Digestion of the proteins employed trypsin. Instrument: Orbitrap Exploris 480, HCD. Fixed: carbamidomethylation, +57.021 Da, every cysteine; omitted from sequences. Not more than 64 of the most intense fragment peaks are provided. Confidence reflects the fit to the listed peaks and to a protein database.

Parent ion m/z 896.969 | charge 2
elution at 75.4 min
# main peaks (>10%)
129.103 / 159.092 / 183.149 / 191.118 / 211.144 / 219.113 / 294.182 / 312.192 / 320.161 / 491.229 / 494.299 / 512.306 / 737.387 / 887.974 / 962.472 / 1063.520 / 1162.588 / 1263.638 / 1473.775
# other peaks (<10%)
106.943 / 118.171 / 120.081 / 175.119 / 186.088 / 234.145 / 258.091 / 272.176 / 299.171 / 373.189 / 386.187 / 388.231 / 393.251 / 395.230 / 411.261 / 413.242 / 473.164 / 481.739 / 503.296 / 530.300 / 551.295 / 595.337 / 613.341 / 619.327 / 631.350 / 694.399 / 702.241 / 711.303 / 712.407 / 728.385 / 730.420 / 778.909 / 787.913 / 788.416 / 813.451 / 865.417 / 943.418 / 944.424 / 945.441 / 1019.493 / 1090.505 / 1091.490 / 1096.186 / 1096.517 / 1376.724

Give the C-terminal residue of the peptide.
The residue is arginine (R).

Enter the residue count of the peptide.
It contains 16 residues.

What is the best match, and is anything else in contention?
AFTPLTVTPQGEYNVR (prob. 99%)

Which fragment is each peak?
962.472: y8, 1063.520: y9, 1263.638: y11, 737.387: y13^2, 1162.588: y10, 1473.775: y13, 219.113: b2, 312.192: int. TPL, 294.182: int. TPL-18, 512.306: int. PLTVT, 183.149: int. PL-28, 211.144: int. PL, 320.161: b3, 191.118: a2, 728.385: y13-18^2, 788.416: y14^2 isotope, 712.407: b7-18, 1376.724: y12, 787.913: y14^2, 778.909: y14-18^2, 613.341: b6-18, 411.261: int. PLTV, 120.081: imm(F), 175.119: y1, 551.295: y4, 813.451: b8-18, 481.739: y8^2, 945.441: y8-17, 631.350: b6, 865.417: y7, 388.231: y3, 186.088: int. QG, 413.242: int. TPLT, 530.300: b5, 730.420: b7